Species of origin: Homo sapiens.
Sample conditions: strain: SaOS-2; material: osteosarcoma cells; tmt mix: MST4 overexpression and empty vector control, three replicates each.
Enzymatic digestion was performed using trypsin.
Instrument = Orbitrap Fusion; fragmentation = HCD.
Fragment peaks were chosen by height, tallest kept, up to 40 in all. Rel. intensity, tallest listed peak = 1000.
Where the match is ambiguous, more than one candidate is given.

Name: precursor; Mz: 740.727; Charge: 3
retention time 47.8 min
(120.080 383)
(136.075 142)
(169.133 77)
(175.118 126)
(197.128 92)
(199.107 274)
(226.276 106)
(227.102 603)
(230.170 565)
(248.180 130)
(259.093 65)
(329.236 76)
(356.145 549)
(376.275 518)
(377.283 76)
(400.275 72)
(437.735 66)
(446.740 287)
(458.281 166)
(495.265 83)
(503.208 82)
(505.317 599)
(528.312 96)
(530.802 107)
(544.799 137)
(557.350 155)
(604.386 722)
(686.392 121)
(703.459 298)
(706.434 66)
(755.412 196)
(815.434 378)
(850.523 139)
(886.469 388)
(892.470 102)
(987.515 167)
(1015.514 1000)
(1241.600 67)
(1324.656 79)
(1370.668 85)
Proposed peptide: [+229.1629]-K[+100.0160]VEEAEPEEFVVEK[+229.1629], highly likely, 90%
Mods: a TMT 6/10/11-plex tag on the N-terminus, succinylation on K1 and a TMT 6/10/11-plex tag on K14
Theoretical neutral mass: 2219.1615 Da
Intensity explained: 76%
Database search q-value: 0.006
From protein: Chromobox protein homolog 3 (CBX3, Q13185)
Neutral mass: 2219.159 Da
Order taken from the database: P7-E8
Labelled peaks:
120.080	F immonium
199.107	internal EP-CO
227.102	internal EP
230.170	tag ion
259.093	internal EE
356.145	internal EPE
376.275	y1
458.281	b1
505.317	y2
557.350	b2
604.386	y3
686.392	b3
703.459	y4
815.434	b4
850.523	y5
886.469	b5
987.515	a6
1015.514	b6
1241.600	b8